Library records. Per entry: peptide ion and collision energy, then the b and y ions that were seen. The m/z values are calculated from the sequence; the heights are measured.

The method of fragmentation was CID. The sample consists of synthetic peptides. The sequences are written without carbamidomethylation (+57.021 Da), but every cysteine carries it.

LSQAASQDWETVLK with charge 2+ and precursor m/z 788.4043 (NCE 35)
260.197 10 y2
329.182 4 b3
359.265 6 y3
400.219 12 b4
460.313 17 y4
471.256 18 b5
509.764 1 y8^2
553.280 1 y9^2
558.288 6 b6
589.356 12 y5
624.317 1 y11^2
686.347 10 b7
688.346 25 y12^2
731.862 11 y13^2
775.435 16 y6
801.374 5 b8
890.462 35 y7
987.453 7 b9
1018.520 31 y8
1105.552 100 y9
1116.496 9 b10
1176.589 48 y10
1217.543 5 b11
1247.627 33 y11
1316.612 13 b12
1375.685 2 y12
1429.696 10 b13
1462.717 1 y13

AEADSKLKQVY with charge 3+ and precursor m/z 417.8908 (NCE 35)
182.081 45 y1
201.087 100 b2
269.155 1 y4^2
272.124 9 b3
281.150 3 y2
301.643 3 b6^2
325.697 11 y5^2
358.185 57 b7^2
387.151 47 b4
422.232 1 b8^2
474.183 3 b5
535.796 12 b10^2
537.303 36 y4
590.814 6 y10^2
602.278 3 b6
650.387 20 y5
715.362 1 b7
778.482 1 y6
865.514 1 y7

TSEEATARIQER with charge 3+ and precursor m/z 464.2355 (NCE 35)
175.119 1 y1
189.087 7 b2
216.614 1 y3^2
273.156 1 y4^2
304.162 1 y2
318.130 1 b3
351.206 1 y5^2
386.725 3 y6^2
423.701 1 b8^2
432.220 1 y3
447.172 2 b4
472.767 11 y8^2
480.243 1 b9^2
518.209 1 b5
537.289 15 y9^2
544.273 1 b10^2
545.304 1 y4
601.810 100 y10^2
608.794 1 b11^2
619.257 1 b6
645.326 11 y11^2
690.294 1 b7
701.405 1 y5
772.442 1 y6
846.395 1 b8
959.479 1 b9

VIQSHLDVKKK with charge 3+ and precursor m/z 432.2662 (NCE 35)
138.108 1 y2^2
147.113 8 y1
202.155 1 y3^2
213.160 21 b2
251.689 18 y4^2
275.208 4 y2
309.203 1 y5^2
339.700 2 b6^2
341.218 5 b3
365.745 3 y6^2
397.214 3 b7^2
403.303 5 y3
428.250 1 b4
434.274 1 y7^2
446.748 2 b8^2
477.790 23 y8^2
502.371 3 y4
510.795 3 b9^2
541.819 100 y9^2
565.309 2 b5
574.843 12 b10^2
598.362 20 y10^2
617.398 1 y5
678.393 1 b6
730.482 1 y6
793.420 9 b7
867.541 1 y7
892.489 1 b8
954.573 1 y8
1020.584 1 b9

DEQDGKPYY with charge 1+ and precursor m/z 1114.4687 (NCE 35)
345.145 4 y2
373.135 26 b3
442.197 40 y3
488.162 59 b4
545.184 84 b5
570.292 13 y4
627.314 90 y5
673.279 72 b6
742.341 21 y6
770.332 16 b7
870.399 11 y7
933.395 100 b8
999.442 93 y8

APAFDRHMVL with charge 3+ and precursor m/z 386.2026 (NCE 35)
132.102 11 y1
169.097 7 b2
231.170 8 y2
240.134 1 b3
328.189 9 y5^2
329.669 11 b6^2
398.198 3 b7^2
459.237 4 y7^2
463.719 26 b8^2
494.755 100 y8^2
499.270 8 y4
502.230 3 b5
513.253 47 b9^2
543.282 57 y9^2
655.371 1 y5
658.331 1 b6
770.398 1 y6
795.390 1 b7
917.466 1 y7

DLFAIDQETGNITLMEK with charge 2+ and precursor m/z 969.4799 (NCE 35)
276.155 2 y2
376.187 12 b3
407.196 36 y3
447.224 30 b4
453.242 11 y8^2
503.766 1 y9^2
520.280 24 y4
560.308 25 b5
568.287 1 y10^2
621.328 60 y5
632.316 1 y11^2
675.335 10 b6
689.830 2 y12^2
734.412 16 y6
746.372 3 y13^2
781.890 12 y14^2
803.393 16 b7
848.455 23 y7
855.424 28 y15^2
905.476 55 y8
911.966 12 y16^2
932.436 37 b8
1006.524 58 y9
1033.484 29 b9
1090.505 8 b10
1135.566 41 y10
1204.548 11 b11
1263.625 26 y11
1317.632 89 b12
1378.652 100 y12
1418.680 27 b13
1491.736 19 y13
1531.764 40 b14
1562.773 10 y14
1662.804 32 b15
1791.847 17 b16

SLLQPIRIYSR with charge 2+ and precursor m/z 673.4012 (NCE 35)
201.123 46 b2
262.151 14 y2
314.207 55 b3
347.703 4 y5^2
404.756 4 b7^2
425.214 33 y3
442.266 12 b4
452.772 78 y7^2
461.298 8 b8^2
516.801 34 y8^2
538.298 75 y4
539.319 21 b5
542.829 4 b9^2
573.343 40 y9^2
586.345 2 b10^2
629.885 17 y10^2
652.403 46 b6
694.399 5 y5
807.484 4 y6
808.504 48 b7
904.536 83 y7
921.588 23 b8
1032.595 15 y8
1084.651 35 b9
1145.679 6 y9
1171.683 100 b10
1258.763 1 y10